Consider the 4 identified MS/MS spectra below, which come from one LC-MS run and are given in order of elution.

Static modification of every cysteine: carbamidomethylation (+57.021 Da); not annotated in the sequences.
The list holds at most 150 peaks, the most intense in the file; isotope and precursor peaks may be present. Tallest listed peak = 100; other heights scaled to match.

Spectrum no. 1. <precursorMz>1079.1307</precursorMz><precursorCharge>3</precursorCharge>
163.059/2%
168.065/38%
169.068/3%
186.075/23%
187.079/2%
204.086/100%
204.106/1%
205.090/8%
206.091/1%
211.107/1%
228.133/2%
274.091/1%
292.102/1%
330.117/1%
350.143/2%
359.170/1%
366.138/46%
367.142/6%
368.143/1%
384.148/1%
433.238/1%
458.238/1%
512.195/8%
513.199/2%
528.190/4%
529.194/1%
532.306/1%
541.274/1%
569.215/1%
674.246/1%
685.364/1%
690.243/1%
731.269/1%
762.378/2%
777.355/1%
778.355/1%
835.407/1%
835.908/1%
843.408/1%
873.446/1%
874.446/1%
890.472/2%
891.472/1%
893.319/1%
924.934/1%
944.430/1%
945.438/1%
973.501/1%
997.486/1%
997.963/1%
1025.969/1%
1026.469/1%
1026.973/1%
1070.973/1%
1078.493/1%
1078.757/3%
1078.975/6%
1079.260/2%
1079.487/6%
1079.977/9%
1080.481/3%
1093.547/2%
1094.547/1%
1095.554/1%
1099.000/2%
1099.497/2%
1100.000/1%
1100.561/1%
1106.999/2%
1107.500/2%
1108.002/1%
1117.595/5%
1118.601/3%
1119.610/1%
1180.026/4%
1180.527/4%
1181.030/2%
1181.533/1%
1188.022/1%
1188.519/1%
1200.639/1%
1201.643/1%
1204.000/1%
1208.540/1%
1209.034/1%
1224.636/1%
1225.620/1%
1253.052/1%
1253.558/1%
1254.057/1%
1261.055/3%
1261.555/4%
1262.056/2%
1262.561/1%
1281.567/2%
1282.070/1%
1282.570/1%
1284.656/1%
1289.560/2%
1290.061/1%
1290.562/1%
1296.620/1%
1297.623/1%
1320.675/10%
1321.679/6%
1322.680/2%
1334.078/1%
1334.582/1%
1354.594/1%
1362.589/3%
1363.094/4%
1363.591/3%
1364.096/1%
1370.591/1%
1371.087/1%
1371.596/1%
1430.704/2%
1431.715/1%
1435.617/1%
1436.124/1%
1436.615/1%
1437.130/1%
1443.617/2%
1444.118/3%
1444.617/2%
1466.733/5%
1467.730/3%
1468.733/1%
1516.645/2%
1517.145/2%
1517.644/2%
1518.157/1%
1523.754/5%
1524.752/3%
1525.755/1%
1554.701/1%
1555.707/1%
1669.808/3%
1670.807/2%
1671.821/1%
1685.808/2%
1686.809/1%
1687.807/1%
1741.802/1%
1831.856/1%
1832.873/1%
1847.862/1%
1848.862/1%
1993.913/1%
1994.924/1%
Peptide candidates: {"VQPFNVTQGK, glycosylated (about 2118 Da of glycan, composition uncertain)": 0.90}
Annotation:
HexNAc oxonium	204.086
HexHexNAc oxonium	366.138
HexNAc-2H2O oxonium	168.065
HexNAc-H2O oxonium	186.075
Y1+	1320.675
HexHexNAcFuc oxonium	512.195
HexNAc oxonium isotope	205.090
HexHexNAc oxonium isotope	367.142
Y1+ isotope	1321.679
Y1+Fuc+	1466.733
Y2+	1523.754
Y0+	1117.595
Hex2HexNAc oxonium	528.190
Y2+ isotope	1524.752
HexNAc-2H2O oxonium isotope	169.068
Y1+Fuc+ isotope	1467.730
Y0+ isotope	1118.601
Y2+Fuc+	1669.808
y8+	890.472
Y2+Fuc+ isotope	1670.807
Y1+ 2nd isotope	1322.680
HexNAc-H2O oxonium isotope	187.079
Y3+	1685.808
b2+	228.133
Y2++	762.378
HexHexNAcFuc oxonium isotope	513.199
y4+	433.238
Y3+ isotope	1686.809
Y4+	1847.862
Y2+ 2nd isotope	1525.755
int(PFN)	359.170
Y1+Fuc+ 2nd isotope	1468.733
y8-NH3+	873.446
HexHexNAc oxonium 2nd isotope	368.143
y8+ isotope	891.472
Y4+ isotope	1848.862
Y0+ 2nd isotope	1119.610
int(PFNV)	458.238
y8-NH3+ isotope	874.446
HexNAc oxonium 2nd isotope	206.091
Y3+ 2nd isotope	1687.807
Hex2HexNAc oxonium isotope	529.194
Y2+Fuc+ 2nd isotope	1671.821

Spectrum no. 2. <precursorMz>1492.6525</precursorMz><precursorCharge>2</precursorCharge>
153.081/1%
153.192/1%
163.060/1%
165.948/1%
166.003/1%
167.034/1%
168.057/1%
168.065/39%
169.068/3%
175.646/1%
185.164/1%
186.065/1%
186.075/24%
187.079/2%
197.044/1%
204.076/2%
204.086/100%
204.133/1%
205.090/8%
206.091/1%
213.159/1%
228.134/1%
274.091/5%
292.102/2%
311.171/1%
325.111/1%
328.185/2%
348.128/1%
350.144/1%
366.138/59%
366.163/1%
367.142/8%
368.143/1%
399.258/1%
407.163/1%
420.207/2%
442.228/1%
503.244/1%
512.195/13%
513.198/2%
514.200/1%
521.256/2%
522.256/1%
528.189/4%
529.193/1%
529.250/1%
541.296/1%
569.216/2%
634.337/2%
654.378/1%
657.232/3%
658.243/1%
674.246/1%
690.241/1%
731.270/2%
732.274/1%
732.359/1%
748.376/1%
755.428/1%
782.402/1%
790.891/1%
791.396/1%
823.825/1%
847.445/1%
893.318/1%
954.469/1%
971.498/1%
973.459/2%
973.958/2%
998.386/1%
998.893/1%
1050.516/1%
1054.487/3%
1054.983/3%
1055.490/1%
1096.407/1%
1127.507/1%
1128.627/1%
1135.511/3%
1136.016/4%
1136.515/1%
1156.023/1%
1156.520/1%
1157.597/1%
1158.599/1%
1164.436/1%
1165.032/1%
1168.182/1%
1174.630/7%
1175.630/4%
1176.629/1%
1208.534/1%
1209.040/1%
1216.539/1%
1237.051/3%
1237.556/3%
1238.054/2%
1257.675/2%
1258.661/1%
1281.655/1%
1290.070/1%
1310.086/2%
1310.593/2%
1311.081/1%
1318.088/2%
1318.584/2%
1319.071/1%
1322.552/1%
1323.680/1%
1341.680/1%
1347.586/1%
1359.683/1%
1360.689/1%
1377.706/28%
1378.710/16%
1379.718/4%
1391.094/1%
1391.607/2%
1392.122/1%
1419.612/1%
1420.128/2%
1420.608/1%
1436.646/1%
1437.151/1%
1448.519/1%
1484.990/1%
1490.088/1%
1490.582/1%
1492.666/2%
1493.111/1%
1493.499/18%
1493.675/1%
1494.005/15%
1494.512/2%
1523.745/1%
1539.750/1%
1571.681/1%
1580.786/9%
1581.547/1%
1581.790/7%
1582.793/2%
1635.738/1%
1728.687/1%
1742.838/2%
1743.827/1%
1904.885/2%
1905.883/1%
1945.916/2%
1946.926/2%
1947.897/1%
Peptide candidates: {"IVDVNLTSEGK, glycosylated (about 1810 Da of glycan, composition uncertain)": 0.90}
Annotation:
HexNAc oxonium	204.086
HexHexNAc oxonium	366.138
HexNAc-2H2O oxonium	168.065
Y1+	1377.706
HexNAc-H2O oxonium	186.075
Y1+ isotope	1378.710
HexHexNAcFuc oxonium	512.195
Y2+	1580.786
HexHexNAc oxonium isotope	367.142
HexNAc oxonium isotope	205.090
Y0+	1174.630
Y2+ isotope	1581.790
Y1+ 2nd isotope	1379.718
Y0+ isotope	1175.630
Hex2HexNAc oxonium	528.189
HexNAc-2H2O oxonium isotope	169.068
b3+	328.185
HexHexNAcFuc oxonium isotope	513.198
Y3+	1742.838
Y2+ 2nd isotope	1582.793
y5+	521.256
HexNAc-H2O oxonium isotope	187.079
Y4+	1904.885
y6+	634.337
y4+	420.207
b6+	654.378
y7+	748.376
HexHexNAc oxonium 2nd isotope	368.143
Y4+ isotope	1905.883
a2+	185.164
int(NL)	228.134
HexNAc oxonium 2nd isotope	206.091
Hex2HexNAc oxonium isotope	529.193
Y0+ 2nd isotope	1176.629
int(DVNL)	442.228
HexHexNAcFuc oxonium 2nd isotope	514.200
y5+ isotope	522.256

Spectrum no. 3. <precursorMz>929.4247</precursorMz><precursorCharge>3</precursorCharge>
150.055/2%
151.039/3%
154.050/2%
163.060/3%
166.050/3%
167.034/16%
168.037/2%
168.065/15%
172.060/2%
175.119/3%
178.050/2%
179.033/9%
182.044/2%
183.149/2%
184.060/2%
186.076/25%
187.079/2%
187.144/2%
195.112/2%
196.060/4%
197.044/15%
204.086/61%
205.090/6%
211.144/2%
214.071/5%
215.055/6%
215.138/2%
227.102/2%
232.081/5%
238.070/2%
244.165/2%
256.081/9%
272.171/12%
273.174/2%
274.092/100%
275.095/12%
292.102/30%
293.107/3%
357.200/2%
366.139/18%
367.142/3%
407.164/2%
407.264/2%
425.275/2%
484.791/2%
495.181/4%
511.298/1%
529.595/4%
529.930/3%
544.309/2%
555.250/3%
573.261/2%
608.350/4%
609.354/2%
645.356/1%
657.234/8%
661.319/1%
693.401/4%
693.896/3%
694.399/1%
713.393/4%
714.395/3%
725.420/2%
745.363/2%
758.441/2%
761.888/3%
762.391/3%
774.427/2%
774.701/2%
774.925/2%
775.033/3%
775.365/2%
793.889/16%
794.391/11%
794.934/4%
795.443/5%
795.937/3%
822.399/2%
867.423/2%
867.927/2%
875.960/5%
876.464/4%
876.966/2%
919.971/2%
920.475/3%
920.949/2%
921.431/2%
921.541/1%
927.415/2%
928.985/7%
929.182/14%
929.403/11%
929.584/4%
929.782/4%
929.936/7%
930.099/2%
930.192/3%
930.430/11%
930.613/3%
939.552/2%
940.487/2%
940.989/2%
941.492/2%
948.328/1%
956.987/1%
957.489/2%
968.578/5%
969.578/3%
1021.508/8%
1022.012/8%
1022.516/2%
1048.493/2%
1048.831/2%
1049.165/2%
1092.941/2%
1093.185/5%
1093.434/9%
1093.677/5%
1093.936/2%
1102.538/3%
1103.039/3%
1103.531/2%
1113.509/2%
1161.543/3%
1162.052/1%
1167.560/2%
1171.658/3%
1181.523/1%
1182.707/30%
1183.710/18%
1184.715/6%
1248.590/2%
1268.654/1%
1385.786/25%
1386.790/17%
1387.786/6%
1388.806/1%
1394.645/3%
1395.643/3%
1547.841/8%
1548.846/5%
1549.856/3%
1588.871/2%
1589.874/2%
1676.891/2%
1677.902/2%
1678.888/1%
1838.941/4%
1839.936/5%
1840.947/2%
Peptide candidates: {"TLPILTTQAPK with O-linked sugar of composition HexNAc2Hex2NeuAc3 (+1603.551 Da); the site is not settled": 0.90}
Annotation:
NeuAc-H2O oxonium	274.092
HexNAc oxonium	204.086
Y0+	1182.707
NeuAc oxonium	292.102
Y1+	1385.786
HexNAc-H2O oxonium	186.076
Y0+ isotope	1183.710
HexHexNAc oxonium	366.139
Y1+ isotope	1386.790
HexNAc-2H2O oxonium	168.065
NeuAc-H2O oxonium isotope	275.095
HexHexNAcNeuAc oxonium	657.234
Y1+ 2nd isotope	1387.786
HexNAc oxonium isotope	205.090
Y0+ 2nd isotope	1184.715
y9+	968.578
Y1++	693.401
y9+ isotope	969.578
HexHexNAc oxonium isotope	367.142
NeuAc oxonium isotope	293.107
int(LP)	211.144
b2+	215.138
y2+	244.165
a2+	187.144
y9++	484.791
b9+	939.552
HexNAc-H2O oxonium isotope	187.079
y7+	758.441
b4-H2O+	407.264
b4+	425.275
int(LP-CO)	183.149
y5+	544.309
y6+	645.356
b9-H2O+	921.541

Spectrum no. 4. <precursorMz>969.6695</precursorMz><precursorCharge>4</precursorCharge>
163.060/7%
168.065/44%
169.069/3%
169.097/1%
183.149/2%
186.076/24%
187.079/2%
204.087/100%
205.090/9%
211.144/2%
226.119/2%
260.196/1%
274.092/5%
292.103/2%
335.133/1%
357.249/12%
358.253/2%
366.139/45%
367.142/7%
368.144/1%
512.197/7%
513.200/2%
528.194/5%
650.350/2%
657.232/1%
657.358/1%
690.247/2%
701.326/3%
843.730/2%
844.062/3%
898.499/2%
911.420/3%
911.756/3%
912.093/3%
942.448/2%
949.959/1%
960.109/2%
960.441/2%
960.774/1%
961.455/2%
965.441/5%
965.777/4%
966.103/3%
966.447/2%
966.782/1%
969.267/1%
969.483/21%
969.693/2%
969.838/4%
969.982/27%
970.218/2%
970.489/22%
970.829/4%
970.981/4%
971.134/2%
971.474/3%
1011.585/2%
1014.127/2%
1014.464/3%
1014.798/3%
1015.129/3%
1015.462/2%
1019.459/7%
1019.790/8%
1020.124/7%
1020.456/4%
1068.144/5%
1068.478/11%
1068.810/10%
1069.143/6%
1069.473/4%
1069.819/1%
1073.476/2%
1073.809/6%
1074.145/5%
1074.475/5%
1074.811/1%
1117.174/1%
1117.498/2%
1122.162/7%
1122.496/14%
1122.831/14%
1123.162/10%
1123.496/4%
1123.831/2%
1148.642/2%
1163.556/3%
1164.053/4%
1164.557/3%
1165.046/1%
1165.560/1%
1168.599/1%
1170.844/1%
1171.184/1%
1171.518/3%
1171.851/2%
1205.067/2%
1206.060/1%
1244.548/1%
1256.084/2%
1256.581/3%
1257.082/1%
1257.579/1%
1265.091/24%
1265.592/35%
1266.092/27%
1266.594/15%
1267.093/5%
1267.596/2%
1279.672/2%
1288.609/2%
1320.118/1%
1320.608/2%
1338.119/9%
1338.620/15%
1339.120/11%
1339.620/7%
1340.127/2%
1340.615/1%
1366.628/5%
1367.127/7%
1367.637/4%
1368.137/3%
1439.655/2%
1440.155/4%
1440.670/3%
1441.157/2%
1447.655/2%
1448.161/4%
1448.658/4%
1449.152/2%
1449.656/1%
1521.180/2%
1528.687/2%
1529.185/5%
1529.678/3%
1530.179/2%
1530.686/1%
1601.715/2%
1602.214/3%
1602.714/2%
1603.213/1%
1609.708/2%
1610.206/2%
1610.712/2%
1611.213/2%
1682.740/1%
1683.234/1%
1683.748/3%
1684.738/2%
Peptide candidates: {"YGNMTEDHVMHLLQNADPLK carrying about 1550 Da of N-glycan of unsettled composition": 0.90}
Annotation:
HexNAc oxonium	204.087
HexHexNAc oxonium	366.139
HexNAc-2H2O oxonium	168.065
Y1++ isotope	1265.592
Y1++ 2nd isotope	1266.092
Y1++	1265.091
HexNAc-H2O oxonium	186.076
Y1++ 3rd isotope	1266.594
Y1+Fuc++ isotope	1338.620
y3+	357.249
Y1+Fuc++ 2nd isotope	1339.120
Y1+Fuc++	1338.119
HexNAc oxonium isotope	205.090
Y4+++ isotope	1019.790
Y4+++ 2nd isotope	1020.124
HexHexNAcFuc oxonium	512.197
Y1+Fuc++ 3rd isotope	1339.620
HexHexNAc oxonium isotope	367.142
Y2++ isotope	1367.127
Y4+++	1019.459
Y5+++ isotope	1073.809
Y2++	1366.628
Y4++ isotope	1529.185
Y5+++ 2nd isotope	1074.145
Y5+++ 3rd isotope	1074.475
Hex2HexNAc oxonium	528.194
Y3+++	965.441
Y2++ 2nd isotope	1367.637
Y0++ isotope	1164.053
Y2+Fuc++ isotope	1440.155
Y3++ 2nd isotope	1448.658
Y3+++ isotope	965.777
Y3++ isotope	1448.161
Y4+++ 3rd isotope	1020.456
Y1+++ isotope	844.062
Y0++ 2nd isotope	1164.557
Y3+++ 2nd isotope	966.103
Y2+++ isotope	911.756
Y2+++ 2nd isotope	912.093
Y2+++	911.420
HexNAc-2H2O oxonium isotope	169.069
Y0++	1163.556
Y4++ 2nd isotope	1529.678
Y2++ 3rd isotope	1368.137
Y5+++	1073.476
Y2+Fuc+++	960.109
int(PL-CO)	183.149
y3+ isotope	358.253
y11+	1279.672
Y2+Fuc++	1439.655
Y4++ 3rd isotope	1530.179
Y3++	1447.655
Y2+Fuc+++ isotope	960.441
Y5++ isotope	1610.206
HexNAc-H2O oxonium isotope	187.079
Y4++	1528.687
Y3++ 3rd isotope	1449.152
Y5++ 3rd isotope	1611.213
Y5++	1609.708
y9+	1011.585
y8+	898.499
Y1+++	843.730
HexHexNAcFuc oxonium isotope	513.200
y10+	1148.642
Y5++ 2nd isotope	1610.712
int(PL)	211.144
Y2+Fuc+++ 2nd isotope	960.774
HexHexNAc oxonium 2nd isotope	368.144
y2+	260.196
y6+	657.358
b3+	335.133

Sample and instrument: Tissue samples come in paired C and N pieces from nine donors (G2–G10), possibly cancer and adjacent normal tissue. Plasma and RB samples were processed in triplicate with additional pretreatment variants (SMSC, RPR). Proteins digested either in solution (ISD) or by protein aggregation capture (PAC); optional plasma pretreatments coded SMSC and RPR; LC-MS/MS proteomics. The digestion used trypsin. Fragmentation | HCD.